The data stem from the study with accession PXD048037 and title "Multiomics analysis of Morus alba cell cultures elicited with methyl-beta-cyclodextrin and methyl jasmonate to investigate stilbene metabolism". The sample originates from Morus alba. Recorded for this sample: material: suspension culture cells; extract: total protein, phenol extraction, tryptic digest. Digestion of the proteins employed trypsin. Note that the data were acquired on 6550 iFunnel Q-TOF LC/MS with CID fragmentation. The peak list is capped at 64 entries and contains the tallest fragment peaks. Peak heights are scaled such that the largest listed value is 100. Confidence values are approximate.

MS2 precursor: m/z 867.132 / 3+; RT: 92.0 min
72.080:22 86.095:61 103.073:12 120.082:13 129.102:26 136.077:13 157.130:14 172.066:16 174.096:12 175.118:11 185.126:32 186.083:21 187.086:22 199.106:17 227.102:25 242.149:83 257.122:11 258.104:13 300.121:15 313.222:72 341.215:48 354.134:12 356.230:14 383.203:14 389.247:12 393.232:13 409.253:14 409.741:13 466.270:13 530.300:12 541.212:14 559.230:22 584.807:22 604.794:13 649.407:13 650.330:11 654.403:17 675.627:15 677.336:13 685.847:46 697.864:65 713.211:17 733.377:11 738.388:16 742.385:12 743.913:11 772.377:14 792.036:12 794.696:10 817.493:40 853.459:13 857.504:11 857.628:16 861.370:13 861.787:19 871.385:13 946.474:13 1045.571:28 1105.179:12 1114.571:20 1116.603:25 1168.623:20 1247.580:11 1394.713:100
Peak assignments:
y1 +R	175.12
y3 +TL	389.25
y5 +FI	649.41
y7 +PA	817.49
y7++	409.25
y8++ +N	466.27
y9 +N	1045.57
y10 +A	1116.60
b3 +AEG	258.10
b6 +EAT	559.23
b11	1114.57
b13++ +GQ	650.33
b14++ +A	685.85
b15++ +I	742.39
b9-NH3	871.39
b14-NH3++	677.34
b15-H2O++	733.38
int GQA	257.12
int AK[+43.0058]L	356.23
Imm-L/I	86.10
Imm-F	120.08
Proposed sequence: AEGEATSAK[+43.0058]LIGQAIANNPAFITLR (more likely than not, 75%)
Observed mass: 2598.374 Da